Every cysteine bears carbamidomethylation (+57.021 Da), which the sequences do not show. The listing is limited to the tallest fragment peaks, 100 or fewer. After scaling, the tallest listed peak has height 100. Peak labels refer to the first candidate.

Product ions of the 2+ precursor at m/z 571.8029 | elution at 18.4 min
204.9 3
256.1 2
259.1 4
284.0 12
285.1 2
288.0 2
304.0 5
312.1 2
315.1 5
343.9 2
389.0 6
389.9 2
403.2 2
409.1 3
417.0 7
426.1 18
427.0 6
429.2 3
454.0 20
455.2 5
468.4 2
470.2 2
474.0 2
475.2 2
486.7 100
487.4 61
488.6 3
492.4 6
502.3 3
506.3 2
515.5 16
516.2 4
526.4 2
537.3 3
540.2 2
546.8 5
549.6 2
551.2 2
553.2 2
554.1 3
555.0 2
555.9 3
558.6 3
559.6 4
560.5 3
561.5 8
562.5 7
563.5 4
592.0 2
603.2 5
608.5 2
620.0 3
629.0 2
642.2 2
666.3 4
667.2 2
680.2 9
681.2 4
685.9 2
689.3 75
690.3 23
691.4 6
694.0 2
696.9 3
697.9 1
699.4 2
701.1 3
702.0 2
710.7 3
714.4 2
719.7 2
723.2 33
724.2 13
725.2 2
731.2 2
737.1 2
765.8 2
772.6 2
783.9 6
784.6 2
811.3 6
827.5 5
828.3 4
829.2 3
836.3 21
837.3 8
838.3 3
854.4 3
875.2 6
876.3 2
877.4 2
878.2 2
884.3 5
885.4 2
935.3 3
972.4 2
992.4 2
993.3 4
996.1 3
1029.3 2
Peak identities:
315.1  y3
429.2  y4
689.3  y6
486.7  y8(2+)
515.5  y9(2+)
454.0  b4
551.2  b5
811.3  b7-NH3
426.1  a4
455.2  b4 M+1
690.3  y6 M+1
Suggested sequence: LGPWPYNPAK, probability 0.99
Precursor error: -0.7 ppm
Explained intensity: 40%
Bond coverage: 6 of 9
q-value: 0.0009
Residues whose order the peaks leave open: P3-W4, P8-K10

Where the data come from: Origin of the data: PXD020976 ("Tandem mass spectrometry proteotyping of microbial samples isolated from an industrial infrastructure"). Microbial isolates from water of two industrial radionuclide storage pools were cultured and identified by tandem mass spectrometry proteotyping (phylopeptidomics). Each isolate proteome was analysed to determine its taxonomy, with no experimental comparison between conditions. Proteolysis was carried out with trypsin. Source instrument: LTQ Orbitrap. Fragments were measured at unit resolution, so match them within 0.5 m/z.